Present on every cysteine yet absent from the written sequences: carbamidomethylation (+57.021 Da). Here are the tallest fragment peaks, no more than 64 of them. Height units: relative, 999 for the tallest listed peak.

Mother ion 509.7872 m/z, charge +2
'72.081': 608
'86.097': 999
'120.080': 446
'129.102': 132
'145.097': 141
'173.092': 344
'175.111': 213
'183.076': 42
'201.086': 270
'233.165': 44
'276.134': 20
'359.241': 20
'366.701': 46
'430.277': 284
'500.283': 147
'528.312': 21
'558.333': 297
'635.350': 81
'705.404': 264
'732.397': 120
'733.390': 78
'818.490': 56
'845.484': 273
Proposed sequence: EALFQAALR
Estimated confidence: 0.99
Modified residues: none
Precursor error: -0.9 ppm
Share of listed intensity explained: 61%
Bonds covered: 5 of 8
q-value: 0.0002
Precursor neutral mass: 1017.560 Da
Assignments: 86.097 -> L/I immonium; 120.080 -> F immonium; 173.092 -> a(2); 183.076 -> b(2)-H2O; 201.086 -> b(2); 276.134 -> int FQ; 359.241 -> y(3); 430.277 -> y(4); 558.333 -> y(5); 705.404 -> y(6); 818.490 -> y(7)

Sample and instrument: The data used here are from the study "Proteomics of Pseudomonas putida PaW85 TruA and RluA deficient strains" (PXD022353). Material from Pseudomonas putida KT2440 was analysed. Experimental condition: strain: PaW85 (KT2440 isogenic); material: whole cells; genotype: wild type; medium: M9 glucose + casamino acids; time: mid-log phase. Proteins were proteolysed with trypsin. Instrument of acquisition: LTQ Orbitrap XL.